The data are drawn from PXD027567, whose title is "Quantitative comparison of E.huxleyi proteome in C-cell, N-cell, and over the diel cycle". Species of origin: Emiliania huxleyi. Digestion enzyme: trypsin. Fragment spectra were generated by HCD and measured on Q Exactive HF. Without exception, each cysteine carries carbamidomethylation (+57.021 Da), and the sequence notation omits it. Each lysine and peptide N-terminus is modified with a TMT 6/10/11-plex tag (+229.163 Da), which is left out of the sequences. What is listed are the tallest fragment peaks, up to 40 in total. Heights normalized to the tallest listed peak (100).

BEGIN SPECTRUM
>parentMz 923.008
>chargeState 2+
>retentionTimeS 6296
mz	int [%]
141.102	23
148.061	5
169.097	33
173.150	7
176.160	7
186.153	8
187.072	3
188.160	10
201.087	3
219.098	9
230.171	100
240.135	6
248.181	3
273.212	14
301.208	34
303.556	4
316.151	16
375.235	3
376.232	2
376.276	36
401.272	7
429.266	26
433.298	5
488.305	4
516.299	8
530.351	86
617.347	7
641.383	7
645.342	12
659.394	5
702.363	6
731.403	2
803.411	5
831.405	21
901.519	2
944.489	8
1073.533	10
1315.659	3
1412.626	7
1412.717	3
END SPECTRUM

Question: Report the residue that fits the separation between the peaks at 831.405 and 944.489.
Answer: The spacing of 113.084 matches leucine or isoleucine (L/I), whose residue mass is 113.084.

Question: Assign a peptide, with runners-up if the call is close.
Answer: AQSEGELELEPGK, confident

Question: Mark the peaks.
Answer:
| m/z | ion |
|---|---|
| 230.171 | intact tag |
| 530.351 | y3 |
| 376.276 | y1 |
| 301.208 | b1 |
| 429.266 | b2 |
| 831.405 | b6 |
| 273.212 | a1 |
| 645.342 | b4 |
| 1073.533 | b8 |
| 516.299 | b3 |
| 944.489 | b7 |
| 617.347 | a4 |
| 641.383 | y4-H2O |
| 401.272 | a2 |
| 702.363 | b5 |
| 659.394 | y4 |
| 803.411 | a6 |
| 433.298 | y2 |
| 488.305 | a3 |
| 1412.717 | b11 |
| 187.072 | int EG |
| 1315.659 | b10 |
| 901.519 | y6 |

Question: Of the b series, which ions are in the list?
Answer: b1, b2, b3, b4, b5, b6, b7, b8, b10 and b11.

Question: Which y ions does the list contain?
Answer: y1, y2, y3, y4 and y6.

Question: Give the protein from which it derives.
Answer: DUF4399 domain-containing protein (EMIHUDRAFT_431800, R1E2C4), residues 115 to 127.